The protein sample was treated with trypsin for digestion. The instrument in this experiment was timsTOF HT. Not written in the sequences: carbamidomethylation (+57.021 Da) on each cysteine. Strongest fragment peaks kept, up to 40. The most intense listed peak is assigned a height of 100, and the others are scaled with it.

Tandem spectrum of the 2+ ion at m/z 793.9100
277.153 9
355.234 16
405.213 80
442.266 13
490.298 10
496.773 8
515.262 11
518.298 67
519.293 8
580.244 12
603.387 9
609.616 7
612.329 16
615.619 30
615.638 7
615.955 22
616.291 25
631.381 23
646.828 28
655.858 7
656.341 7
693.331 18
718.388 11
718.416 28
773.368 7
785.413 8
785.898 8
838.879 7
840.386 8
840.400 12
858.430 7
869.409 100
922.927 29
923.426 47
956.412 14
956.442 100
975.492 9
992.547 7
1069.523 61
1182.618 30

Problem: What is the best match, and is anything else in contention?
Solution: YIQILSPCPPGWR
P(correct): 99%

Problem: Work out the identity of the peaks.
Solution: {"956.442": "y8", "869.409": "y7", "405.213": "b3", "518.298": "b4", "1069.523": "y9", "1182.618": "y10", "718.416": "b6", "646.828": "y11-H2O++", "631.381": "b5", "612.329": "y5", "355.234": "int IQI", "442.266": "int QILS", "603.387": "a5", "277.153": "b2", "975.492": "b8"}

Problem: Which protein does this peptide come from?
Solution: Pyruvate synthase subunit PorB (NEF87_002422, A0ABY6HTD5), residues 207 to 219.